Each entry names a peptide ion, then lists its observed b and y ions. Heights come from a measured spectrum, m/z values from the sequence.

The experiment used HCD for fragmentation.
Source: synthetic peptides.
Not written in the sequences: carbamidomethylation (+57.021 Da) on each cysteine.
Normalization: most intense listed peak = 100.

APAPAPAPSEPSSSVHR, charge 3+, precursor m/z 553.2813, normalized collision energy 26
169.097(28) [b2]
175.119(2) [y1]
240.134(27) [b3]
293.159(2) [y5++]
312.178(3) [y2]
337.187(11) [b4]
385.201(100) [y7++]
408.224(13) [b5]
411.246(3) [y3]
449.723(2) [y8++]
498.278(6) [y4]
505.277(4) [b6]
541.765(24) [y10++]
576.314(31) [b7]
585.310(11) [y5]
625.810(46) [y12++]
661.328(9) [y13++]
672.342(11) [y6]
709.855(76) [y14++]
745.373(36) [y15++]
760.399(11) [b9]
769.395(59) [y7]
793.900(3) [y16++]
889.441(42) [b10]
898.438(2) [y8]
985.470(3) [y9]
1082.522(8) [y10]
1250.612(1) [y12]

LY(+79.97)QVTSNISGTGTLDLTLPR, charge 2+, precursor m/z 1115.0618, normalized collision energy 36
175.119(24) [y1]
272.172(47) [y2]
357.121(57) [b2]
385.256(10) [y3]
485.180(100) [b3]
486.303(8) [y4]
584.248(12) [b4]
599.388(75) [y5]
714.414(19) [y6]
985.568(21) [y9]
1086.615(12) [y10]
1143.637(43) [y11]
1230.669(73) [y12]
1343.753(11) [y13]
1457.796(10) [y14]
1544.828(21) [y15]
1645.875(28) [y16]

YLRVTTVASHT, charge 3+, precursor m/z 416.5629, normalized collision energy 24
120.066(21) [y1]
257.124(20) [y2]
257.635(15) [y5++]
277.155(5) [b2]
317.190(14) [b5++]
344.156(19) [y3]
367.713(7) [b6++]
415.194(100) [y4]
433.256(6) [b3]
486.267(33) [y9++]
514.262(49) [y5]
532.324(34) [b4]
542.809(46) [y10++]
615.310(11) [y6]
633.372(22) [b5]
734.420(49) [b6]

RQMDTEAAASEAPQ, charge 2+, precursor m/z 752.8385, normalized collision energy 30
147.076(9) [y1]
244.129(100) [y2]
315.166(9) [y3]
416.685(2) [b7++]
452.203(6) [b8++]
531.234(5) [b4]
761.325(3) [b6]
832.362(4) [b7]
903.399(6) [b8]
974.436(6) [b9]
1061.468(2) [b10]
1190.511(19) [b11]
1261.548(44) [b12]

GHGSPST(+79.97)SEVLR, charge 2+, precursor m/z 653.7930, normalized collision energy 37
175.119(32) [y1]
195.088(100) [b2]
252.109(37) [b3]
288.203(5) [y2]
339.141(22) [b4]
387.271(10) [y3]
516.314(4) [y4]
603.346(19) [y5]
1112.498(5) [y10]

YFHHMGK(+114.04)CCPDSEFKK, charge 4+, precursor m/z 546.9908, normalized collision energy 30
147.113(49) [y1]
275.208(25) [y2]
284.148(15) [y7+++]
311.139(17) [b2]
319.679(35) [y5++]
422.276(53) [y3]
425.719(40) [y7++]
445.844(5) [b9+++]
448.198(34) [b3]
478.195(7) [b10+++]
505.734(12) [y8++]
508.232(10) [b7++]
516.537(7) [b11+++]
551.319(28) [y4]
579.922(8) [y13+++]
585.257(22) [b4]
585.750(11) [y9++]
588.247(17) [b8++]
625.608(41) [y14+++]
638.351(100) [y5]
668.263(41) [b9++]
674.631(35) [y15+++]
706.818(12) [y10++]
716.297(11) [b5]
735.329(14) [y11++]
753.378(37) [y6]
773.319(7) [b6]
774.302(17) [b11++]
800.849(19) [y12++]
850.430(90) [y7]
869.379(27) [y13++]
1010.461(9) [y8]

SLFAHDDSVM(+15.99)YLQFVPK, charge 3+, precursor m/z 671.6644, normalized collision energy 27
147.113(12) [y1]
201.123(20) [b2]
244.166(100) [y2]
343.234(10) [y3]
348.192(4) [b3]
366.226(2) [y6++]
437.190(4) [b8++]
447.758(2) [y7++]
486.725(4) [b9++]
490.302(14) [y4]
521.276(16) [y8++]
556.288(4) [b5]
560.242(24) [b10++]
618.361(31) [y5]
641.774(14) [b11++]
698.316(8) [b12++]
731.445(33) [y6]
762.345(4) [b13++]
786.342(8) [b7]
797.882(4) [y13++]
833.401(4) [y14++]
835.880(12) [b14++]
873.374(35) [b8]
894.508(49) [y7]
906.935(22) [y15++]
972.442(31) [b9]
1041.544(22) [y8]
1119.478(24) [b10]
1282.541(10) [b11]
1395.625(4) [b12]

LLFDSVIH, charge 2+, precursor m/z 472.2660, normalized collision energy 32
156.077(100) [y1]
227.175(35) [b2]
269.161(57) [y2]
359.182(1) [y6++]
368.229(5) [y3]
415.724(4) [y7++]
455.261(26) [y4]
570.288(29) [y5]
675.371(1) [b6]
717.357(80) [y6]
830.441(12) [y7]

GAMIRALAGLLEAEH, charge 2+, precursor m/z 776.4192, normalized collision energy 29
156.077(100) [y1]
285.119(16) [y2]
356.156(18) [y3]
477.781(3) [b10++]
485.199(8) [y4]
529.292(3) [b5]
534.323(6) [b11++]
598.283(6) [y5]
598.845(6) [b12++]
713.413(6) [b7]
747.909(3) [y14++]
768.389(5) [y7]
784.450(8) [b8]
839.426(5) [y8]
841.471(5) [b9]
954.555(16) [b10]
1023.547(3) [y10]
1067.639(12) [b11]
1196.682(21) [b12]
1267.719(18) [b13]
1396.762(62) [b14]

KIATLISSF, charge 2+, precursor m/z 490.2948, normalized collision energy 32
166.086(100) [y1]
242.186(3) [b2]
253.118(66) [y2]
313.223(6) [b3]
320.723(1) [b6++]
340.150(11) [y3]
364.239(2) [b7++]
414.271(5) [b4]
453.234(2) [y4]
527.355(43) [b5]
640.439(30) [b6]
727.471(15) [b7]
814.503(7) [b8]